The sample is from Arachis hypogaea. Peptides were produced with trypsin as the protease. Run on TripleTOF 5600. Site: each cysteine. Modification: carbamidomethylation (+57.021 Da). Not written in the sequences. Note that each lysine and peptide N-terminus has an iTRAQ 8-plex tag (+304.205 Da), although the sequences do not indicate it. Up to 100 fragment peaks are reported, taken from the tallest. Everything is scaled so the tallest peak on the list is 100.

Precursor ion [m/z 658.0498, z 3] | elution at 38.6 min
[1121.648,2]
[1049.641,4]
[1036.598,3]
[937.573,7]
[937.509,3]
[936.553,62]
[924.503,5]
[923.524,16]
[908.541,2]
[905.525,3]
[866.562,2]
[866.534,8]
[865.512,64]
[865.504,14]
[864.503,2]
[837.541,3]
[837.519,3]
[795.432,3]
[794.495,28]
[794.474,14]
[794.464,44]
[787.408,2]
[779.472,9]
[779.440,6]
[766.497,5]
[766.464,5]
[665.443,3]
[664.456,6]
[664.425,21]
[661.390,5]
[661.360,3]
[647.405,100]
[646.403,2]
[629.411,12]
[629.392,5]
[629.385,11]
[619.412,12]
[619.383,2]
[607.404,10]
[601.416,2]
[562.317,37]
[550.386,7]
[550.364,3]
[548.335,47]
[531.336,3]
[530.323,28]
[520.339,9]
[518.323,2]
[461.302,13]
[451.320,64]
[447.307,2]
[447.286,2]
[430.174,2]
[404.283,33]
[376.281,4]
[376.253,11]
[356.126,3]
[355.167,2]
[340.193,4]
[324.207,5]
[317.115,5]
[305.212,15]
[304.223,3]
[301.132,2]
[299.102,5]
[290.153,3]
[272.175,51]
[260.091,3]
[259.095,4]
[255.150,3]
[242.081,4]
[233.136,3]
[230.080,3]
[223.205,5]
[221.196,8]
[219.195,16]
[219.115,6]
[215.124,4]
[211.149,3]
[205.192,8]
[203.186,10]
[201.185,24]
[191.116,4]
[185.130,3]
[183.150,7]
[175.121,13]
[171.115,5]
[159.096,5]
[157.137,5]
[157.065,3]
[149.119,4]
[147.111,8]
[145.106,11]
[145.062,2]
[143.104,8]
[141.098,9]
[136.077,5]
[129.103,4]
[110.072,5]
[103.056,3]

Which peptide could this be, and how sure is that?
VGSVFAALGSDGGVK
Assignment confidence: secure, 99%

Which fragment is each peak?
[(145.062, "GS internal"), (171.115, "LG internal"), (185.130, "AL internal"), (219.115, "FA internal"), (230.080, "DGG internal"), (260.091, "GSD internal"), (290.153, "FAA internal"), (305.212, "cleaved tag"), (324.207, "y(4)-NH3++"), (376.281, "a(1)+"), (404.283, "b(1)+"), (451.320, "y(1)+"), (461.302, "b(2)+"), (520.339, "a(3)+"), (530.323, "b(3)-H2O+"), (548.335, "b(3)+"), (550.386, "y(2)+"), (607.404, "y(3)+"), (619.412, "a(4)+"), (629.392, "b(4)-H2O+"), (647.405, "b(4)+"), (664.425, "y(4)+"), (779.472, "y(5)+"), (794.474, "b(5)+"), (837.519, "a(6)+"), (865.512, "b(6)+"), (923.524, "y(7)+"), (936.553, "b(7)+"), (1036.598, "y(8)+"), (1049.641, "b(8)+")]

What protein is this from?
DUF3700 domain-containing protein (Ahy_A08g040233, A0A445BYK5), residues 145 to 159 (other genes whose proteins hold it: 1).

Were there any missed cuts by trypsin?
No, none.